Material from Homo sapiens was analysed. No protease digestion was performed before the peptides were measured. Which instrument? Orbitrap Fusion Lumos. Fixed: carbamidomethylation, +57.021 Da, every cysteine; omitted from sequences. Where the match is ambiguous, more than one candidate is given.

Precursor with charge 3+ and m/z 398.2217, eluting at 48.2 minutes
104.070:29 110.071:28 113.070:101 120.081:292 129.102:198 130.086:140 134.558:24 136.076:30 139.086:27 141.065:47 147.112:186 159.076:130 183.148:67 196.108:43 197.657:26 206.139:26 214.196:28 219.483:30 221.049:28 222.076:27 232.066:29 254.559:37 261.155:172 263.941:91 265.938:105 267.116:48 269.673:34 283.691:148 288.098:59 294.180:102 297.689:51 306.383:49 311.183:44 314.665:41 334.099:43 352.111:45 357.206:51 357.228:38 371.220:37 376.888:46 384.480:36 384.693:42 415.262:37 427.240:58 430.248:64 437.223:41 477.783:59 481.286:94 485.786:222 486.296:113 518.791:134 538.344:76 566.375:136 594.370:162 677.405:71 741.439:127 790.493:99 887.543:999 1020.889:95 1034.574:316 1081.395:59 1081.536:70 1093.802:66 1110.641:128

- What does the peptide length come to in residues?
  Residues: 10.

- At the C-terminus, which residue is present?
  Lysine (K).

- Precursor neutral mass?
  1191.643 Da; that is (m/z − 1.00728) times 3.

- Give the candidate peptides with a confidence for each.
    GTM(ox)PLRNIFK - secure, 99%

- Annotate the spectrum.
  147.11 (y(1)), 294.18 (y(2)), 261.16 (y(4)^2+), 677.41 (y(5)), 790.49 (y(6)), 887.54 (y(7)), 1034.57 (y(8)), 159.08 (b(2)), 129.10 (y(1)-H2O), 130.09 (y(1)-NH3), 141.07 (b(2)-H2O), 288.10 (b(3)-H2O), 384.69 (b(7)-H2O^2+), 376.89 (precursor-CH4SO^3+), 481.29 (int PLRN), 594.37 (int PLRNI), 741.44 (int PLRNIF), 120.08 (imm(F))

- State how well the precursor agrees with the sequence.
  m/z calculated: 398.2217. Resulting error: -0.1 ppm.

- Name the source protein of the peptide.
  Very-long-chain enoyl-CoA reductase (TECR, Q9NZ01), residues 154 to 163.

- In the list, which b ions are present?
  b2.

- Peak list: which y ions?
  y1, y2, y4, y5, y6, y7 and y8.